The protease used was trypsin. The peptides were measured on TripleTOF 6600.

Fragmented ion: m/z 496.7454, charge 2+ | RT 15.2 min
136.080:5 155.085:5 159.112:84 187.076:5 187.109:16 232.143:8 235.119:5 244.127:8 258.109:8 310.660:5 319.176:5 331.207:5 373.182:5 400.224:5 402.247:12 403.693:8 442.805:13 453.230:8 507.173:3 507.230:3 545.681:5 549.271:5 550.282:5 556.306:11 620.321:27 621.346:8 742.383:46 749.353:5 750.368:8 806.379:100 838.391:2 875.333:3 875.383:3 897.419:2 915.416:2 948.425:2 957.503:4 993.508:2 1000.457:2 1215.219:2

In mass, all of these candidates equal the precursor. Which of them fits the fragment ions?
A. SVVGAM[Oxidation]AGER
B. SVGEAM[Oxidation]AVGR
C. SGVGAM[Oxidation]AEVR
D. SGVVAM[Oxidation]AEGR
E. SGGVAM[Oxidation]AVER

B; SVGEAM[Oxidation]AVGR.

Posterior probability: 0.99
Peaks accounted for: a2 (159.112), b2 (187.109), y2 (232.143), b3 (244.127), internal GEA (258.109), y6++ (310.660), y3 (331.207), y4 (402.247), y8++ (403.693), y9++ (453.230), y5 (549.271), y6 (620.321), y8-CH4SO (742.383), y7 (749.353), y8 (806.379)